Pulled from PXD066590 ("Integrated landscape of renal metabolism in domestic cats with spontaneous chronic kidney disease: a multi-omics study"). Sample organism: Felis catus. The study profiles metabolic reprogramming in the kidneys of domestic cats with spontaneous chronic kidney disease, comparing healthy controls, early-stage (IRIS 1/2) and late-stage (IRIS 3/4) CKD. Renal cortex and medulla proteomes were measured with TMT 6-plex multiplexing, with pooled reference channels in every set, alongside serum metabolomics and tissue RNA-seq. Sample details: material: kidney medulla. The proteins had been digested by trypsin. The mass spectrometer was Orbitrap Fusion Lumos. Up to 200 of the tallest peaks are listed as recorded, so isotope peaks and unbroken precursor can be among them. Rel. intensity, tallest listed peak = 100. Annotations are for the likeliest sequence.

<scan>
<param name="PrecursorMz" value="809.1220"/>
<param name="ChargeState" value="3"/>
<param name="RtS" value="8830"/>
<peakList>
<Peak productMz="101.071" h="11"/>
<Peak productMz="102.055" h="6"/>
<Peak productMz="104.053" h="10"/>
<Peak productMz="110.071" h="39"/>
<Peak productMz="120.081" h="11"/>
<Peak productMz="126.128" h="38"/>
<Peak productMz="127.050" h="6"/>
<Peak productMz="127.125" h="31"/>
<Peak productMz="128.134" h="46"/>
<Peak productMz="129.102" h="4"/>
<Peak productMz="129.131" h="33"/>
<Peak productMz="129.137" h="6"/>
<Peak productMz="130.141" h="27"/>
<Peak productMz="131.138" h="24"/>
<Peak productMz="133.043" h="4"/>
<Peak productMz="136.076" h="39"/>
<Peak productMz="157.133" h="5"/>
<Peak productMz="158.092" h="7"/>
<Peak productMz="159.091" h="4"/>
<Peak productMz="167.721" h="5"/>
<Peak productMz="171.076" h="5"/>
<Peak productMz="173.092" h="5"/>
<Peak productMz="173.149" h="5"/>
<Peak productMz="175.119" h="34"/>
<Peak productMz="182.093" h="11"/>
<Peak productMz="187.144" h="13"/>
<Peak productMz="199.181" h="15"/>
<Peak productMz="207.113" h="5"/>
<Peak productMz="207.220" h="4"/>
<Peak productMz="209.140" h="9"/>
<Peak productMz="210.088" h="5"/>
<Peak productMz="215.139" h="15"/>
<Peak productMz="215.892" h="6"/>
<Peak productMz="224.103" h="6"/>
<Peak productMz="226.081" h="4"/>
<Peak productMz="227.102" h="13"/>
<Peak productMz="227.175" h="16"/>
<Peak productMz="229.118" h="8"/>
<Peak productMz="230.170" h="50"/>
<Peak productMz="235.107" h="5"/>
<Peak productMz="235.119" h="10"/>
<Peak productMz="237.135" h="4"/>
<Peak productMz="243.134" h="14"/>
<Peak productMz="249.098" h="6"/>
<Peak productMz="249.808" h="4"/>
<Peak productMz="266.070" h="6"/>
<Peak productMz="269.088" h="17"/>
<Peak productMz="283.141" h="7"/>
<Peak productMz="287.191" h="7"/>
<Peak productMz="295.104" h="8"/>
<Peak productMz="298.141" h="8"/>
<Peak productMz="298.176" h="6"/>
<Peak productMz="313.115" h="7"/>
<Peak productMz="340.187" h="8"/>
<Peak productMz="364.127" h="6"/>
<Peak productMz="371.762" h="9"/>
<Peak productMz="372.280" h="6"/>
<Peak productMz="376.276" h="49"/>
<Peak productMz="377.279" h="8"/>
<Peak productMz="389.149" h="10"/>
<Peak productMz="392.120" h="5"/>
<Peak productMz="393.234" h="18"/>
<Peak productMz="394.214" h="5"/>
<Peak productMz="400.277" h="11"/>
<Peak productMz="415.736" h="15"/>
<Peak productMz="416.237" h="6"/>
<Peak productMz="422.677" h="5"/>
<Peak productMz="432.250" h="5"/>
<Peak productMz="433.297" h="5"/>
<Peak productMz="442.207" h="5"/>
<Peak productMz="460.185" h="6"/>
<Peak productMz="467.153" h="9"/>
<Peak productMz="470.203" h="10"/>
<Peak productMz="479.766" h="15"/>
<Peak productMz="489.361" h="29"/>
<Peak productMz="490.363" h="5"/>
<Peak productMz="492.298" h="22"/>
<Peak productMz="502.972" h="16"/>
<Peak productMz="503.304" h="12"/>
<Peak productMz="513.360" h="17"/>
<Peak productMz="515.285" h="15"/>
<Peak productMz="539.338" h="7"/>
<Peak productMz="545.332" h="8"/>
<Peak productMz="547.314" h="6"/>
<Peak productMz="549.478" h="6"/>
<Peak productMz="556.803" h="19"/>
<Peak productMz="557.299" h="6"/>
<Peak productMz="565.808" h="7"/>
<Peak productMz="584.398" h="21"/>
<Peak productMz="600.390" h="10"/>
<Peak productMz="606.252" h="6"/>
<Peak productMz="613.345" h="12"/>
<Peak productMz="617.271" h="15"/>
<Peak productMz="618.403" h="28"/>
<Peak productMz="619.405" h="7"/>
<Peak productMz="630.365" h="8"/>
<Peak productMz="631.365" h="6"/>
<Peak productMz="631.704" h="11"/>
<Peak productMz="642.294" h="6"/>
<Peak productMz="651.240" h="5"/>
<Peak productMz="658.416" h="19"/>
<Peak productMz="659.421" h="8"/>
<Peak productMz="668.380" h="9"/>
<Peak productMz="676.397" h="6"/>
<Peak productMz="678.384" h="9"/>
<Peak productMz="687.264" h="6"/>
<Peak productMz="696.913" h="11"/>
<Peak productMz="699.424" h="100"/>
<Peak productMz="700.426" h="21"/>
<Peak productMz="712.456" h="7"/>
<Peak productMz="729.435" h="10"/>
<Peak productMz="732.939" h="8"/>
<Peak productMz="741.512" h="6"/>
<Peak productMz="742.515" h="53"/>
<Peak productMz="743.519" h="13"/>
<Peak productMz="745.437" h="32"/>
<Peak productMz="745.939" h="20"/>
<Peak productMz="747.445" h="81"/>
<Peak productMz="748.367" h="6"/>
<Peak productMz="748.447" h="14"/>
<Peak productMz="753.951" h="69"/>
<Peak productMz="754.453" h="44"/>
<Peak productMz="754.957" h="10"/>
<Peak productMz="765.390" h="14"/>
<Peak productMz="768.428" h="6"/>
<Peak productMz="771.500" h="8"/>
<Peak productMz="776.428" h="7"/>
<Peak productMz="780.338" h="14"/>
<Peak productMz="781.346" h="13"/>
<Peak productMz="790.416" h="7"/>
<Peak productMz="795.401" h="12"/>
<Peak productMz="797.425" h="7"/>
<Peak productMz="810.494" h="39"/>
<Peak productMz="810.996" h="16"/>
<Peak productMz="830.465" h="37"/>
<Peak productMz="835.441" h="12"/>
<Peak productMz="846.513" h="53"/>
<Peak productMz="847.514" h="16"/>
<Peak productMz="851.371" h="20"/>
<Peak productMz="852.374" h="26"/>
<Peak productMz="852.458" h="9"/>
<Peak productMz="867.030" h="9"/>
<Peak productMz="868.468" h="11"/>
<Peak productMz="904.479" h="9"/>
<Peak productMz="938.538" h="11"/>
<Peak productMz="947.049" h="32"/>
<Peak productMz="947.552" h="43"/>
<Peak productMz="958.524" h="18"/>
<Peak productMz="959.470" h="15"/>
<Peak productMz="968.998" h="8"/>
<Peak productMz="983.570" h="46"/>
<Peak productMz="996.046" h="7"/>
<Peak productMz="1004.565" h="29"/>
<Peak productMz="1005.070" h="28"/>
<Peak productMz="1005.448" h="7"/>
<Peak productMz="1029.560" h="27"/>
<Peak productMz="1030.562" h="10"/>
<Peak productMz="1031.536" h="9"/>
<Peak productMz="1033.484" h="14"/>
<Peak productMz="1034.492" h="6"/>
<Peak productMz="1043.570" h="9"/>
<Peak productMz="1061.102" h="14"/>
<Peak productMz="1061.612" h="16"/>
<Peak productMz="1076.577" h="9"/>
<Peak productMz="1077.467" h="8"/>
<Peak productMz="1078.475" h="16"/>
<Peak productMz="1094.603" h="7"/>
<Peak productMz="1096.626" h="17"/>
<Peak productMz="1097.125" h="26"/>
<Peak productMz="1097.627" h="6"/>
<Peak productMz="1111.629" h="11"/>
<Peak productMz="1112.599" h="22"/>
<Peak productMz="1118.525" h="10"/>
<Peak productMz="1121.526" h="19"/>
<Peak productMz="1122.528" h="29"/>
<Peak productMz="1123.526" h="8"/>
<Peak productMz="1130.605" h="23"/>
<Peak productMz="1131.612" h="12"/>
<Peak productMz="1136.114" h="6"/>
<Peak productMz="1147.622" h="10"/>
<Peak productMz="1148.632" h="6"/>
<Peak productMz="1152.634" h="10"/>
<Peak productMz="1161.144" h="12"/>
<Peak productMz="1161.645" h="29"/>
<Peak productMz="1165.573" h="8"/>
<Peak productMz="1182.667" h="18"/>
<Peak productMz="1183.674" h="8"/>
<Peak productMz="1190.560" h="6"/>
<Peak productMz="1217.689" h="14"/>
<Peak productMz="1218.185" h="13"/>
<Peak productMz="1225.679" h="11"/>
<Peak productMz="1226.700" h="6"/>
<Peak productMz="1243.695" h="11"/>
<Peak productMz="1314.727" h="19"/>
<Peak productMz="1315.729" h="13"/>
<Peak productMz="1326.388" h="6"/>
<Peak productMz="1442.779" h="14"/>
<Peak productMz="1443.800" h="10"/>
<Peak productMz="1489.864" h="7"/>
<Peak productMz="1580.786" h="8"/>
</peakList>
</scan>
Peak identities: {"376.276": "y1", "489.361": "y2", "618.403": "y3", "747.445": "y4", "846.513": "y5", "983.570": "y6", "1111.629": "y7", "1182.667": "y8", "287.191": "b1", "400.277": "b2", "513.360": "b3", "584.398": "b4", "699.424": "b5", "830.465": "b6", "958.524": "b7", "1029.560": "b8", "1130.605": "b9", "1243.695": "b10", "1314.727": "b11", "1442.779": "b12", "904.479": "b15++", "968.998": "b16++", "600.390": "y3-H2O", "729.435": "y4-H2O", "1094.603": "y7-NH3", "547.314": "y7-H2O++", "1112.599": "b9-H2O", "1225.679": "b10-H2O", "372.280": "a2", "101.071": "Q immonium", "102.055": "E immonium", "104.053": "M immonium", "110.071": "H immonium", "230.170": "intact tag", "126.128": "tag reporter", "127.125": "tag reporter", "128.134": "tag reporter", "129.131": "tag reporter", "129.137": "tag reporter", "130.141": "tag reporter", "131.138": "tag reporter", "377.279": "y1 M+1", "490.363": "y2 M+1", "619.405": "y3 M+1", "700.426": "b5 M+1", "748.447": "y4 M+1", "847.514": "y5 M+1", "1030.562": "b8 M+1", "1131.612": "b9 M+1", "1183.674": "y8 M+1", "1315.729": "b11 M+1"}
Rank 1: [TMT6plex]-GILADMQATLAQHVEEIK[TMT6plex], probability 0.99
Modified residues: a TMT 6/10/11-plex tag on the N-terminus and a TMT 6/10/11-plex tag on K18
Theoretical neutral mass: 2424.3452 Da
Mass error: -0.4 ppm
Matched intensity: 39%
Backbone bonds with an ion: 17 of 17
Precursor neutral mass: 2424.344 Da
Order not fixed by the main ion series: none